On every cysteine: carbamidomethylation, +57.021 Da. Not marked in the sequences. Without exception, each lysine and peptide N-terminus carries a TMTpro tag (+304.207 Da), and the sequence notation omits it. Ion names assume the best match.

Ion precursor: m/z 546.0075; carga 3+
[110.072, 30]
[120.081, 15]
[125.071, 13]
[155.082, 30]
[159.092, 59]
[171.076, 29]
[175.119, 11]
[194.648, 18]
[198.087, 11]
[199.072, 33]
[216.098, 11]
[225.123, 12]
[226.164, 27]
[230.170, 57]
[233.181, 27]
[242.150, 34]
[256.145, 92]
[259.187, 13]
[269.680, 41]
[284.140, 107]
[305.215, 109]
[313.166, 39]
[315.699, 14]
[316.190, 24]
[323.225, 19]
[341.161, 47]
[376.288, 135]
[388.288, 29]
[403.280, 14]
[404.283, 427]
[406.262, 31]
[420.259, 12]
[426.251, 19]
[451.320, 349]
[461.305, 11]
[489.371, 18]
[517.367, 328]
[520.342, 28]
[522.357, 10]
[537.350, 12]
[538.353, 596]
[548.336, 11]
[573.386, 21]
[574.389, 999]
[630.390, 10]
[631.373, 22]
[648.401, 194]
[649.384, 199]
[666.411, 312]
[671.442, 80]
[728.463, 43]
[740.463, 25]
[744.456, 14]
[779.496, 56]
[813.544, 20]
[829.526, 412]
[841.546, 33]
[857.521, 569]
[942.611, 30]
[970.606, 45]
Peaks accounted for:
m/z 451.320: y1 +K
m/z 226.164: y1++
m/z 538.353: y2 +S
m/z 269.680: y2++
m/z 666.411: y3 +Q
m/z 779.496: y4 +I
m/z 404.283: b1 +V
m/z 517.367: b2 +I
m/z 574.389: b3 +G
m/z 671.442: b4 +P
m/z 857.521: b5 +W
m/z 970.606: b6 +I
m/z 520.342: y2-H2O
m/z 648.401: y3-H2O
m/z 649.384: y3-NH3
m/z 376.288: a1
m/z 489.371: a2
m/z 829.526: a5
m/z 942.611: a6
m/z 155.082: int. GP
m/z 198.087: int. QS-H2O
m/z 216.098: int. QS
m/z 242.150: int. IQ
m/z 256.145: int. PW-CO
m/z 284.140: int. PW
m/z 341.161: int. GPW
m/z 159.092: W immonium
m/z 305.215: tag ion
Rank 1: VIGPWIQSK
Reliability: 0.99
Modified residues: only the fixed ones; Monoisotopic mass: 1635.0005 Da; Precursor mass error: +0.1 ppm; Intensity explained: 89%; Backbone bonds with an ion: 8 of 8; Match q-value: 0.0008; Organism: Python bivittatus; Observed mass: 1635.001 Da; Residues the ladder does not order: none

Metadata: This sample is of Python bivittatus origin. The sample: material: heart ventricle tissue; mixed: pooled feeding timepoints (TMT multiplex). Protein cleavage by trypsin. The instrument was Q Exactive HF-X. Charge deconvolution was applied to those fragments whose charge was readable.